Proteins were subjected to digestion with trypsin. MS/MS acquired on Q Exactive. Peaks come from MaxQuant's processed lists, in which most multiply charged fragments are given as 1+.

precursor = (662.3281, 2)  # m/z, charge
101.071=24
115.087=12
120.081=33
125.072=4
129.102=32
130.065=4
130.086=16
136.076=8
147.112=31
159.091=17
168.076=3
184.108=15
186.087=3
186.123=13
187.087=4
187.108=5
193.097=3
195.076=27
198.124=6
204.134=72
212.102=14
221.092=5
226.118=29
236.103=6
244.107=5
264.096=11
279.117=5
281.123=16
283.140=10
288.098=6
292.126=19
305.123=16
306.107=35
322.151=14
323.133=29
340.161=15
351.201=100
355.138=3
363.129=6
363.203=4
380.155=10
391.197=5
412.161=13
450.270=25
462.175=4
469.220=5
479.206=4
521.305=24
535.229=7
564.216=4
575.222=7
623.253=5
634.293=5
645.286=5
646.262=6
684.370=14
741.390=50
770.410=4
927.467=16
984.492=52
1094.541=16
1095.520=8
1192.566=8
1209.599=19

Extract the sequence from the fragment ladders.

Converting the precursor at m/z 662.3281 (2+) to neutral mass gives 1322.642 Da.

Stepping through the y ions from the C-terminus, beginning from water plus a proton (19.018):
y1 147.112: +128.094 = K
y2 204.134: +57.022 = G
y3 351.201: +147.067 = F
y4 450.270: +99.069 = V
y5 521.305: +71.035 = A
y6 684.370: +163.065 = Y
y7 741.390: +57.020 = G
y8 927.467: +186.077 = W
y9 984.492: +57.025 = G
y11 1209.599: +225.107 = a gap that may be P + Q (this step gives no order)
Between the last y ion and the whole peptide (MH+): 114.05 = N

Series: b; read from: N-terminus; start: a proton (1.007):
b2 212.102: +211.095 = a gap that may be N + P (this step gives no order)
b3 340.161: +128.059 = Q

b 212.102 plus y 1209.599 differs from the neutral mass plus two protons by 97.04 = P

With a calculated mass of 1322.641 Da, NPQGWGYAVFGK is the matched peptide.

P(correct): 0.99
Labelled peaks:
* 147.112 = y1 +K
* 204.134 = y2 +G
* 351.201 = y3 +F
* 450.270 = y4 +V
* 521.305 = y5 +A
* 684.370 = y6 +Y
* 741.390 = y7 +G
* 927.467 = y8 +W
* 984.492 = y9 +G
* 1209.599 = y11 +PQ
* 212.102 = b2 +NP
* 340.161 = b3 +Q
* 129.102 = y1-18
* 130.086 = y1-17
* 186.123 = y2-18
* 187.108 = y2-17
* 1095.520 = y10-17
* 1192.566 = y11-17
* 195.076 = b2-17
* 322.151 = b3-18
* 323.133 = b3-17
* 380.155 = b4-17
* 623.253 = b6-17
* 184.108 = a2
* 186.087 = internal QG
* 193.097 = internal GY-28
* 198.124 = internal PQ-28
* 221.092 = internal GY
* 226.118 = internal PQ
* 244.107 = internal GW
* 283.140 = internal PQG
* 292.126 = internal GYA
* 391.197 = internal GYAV
* 469.220 = internal PQGW
* 101.071 = immonium Q
* 120.081 = immonium F
* 136.076 = immonium Y
* 159.091 = immonium W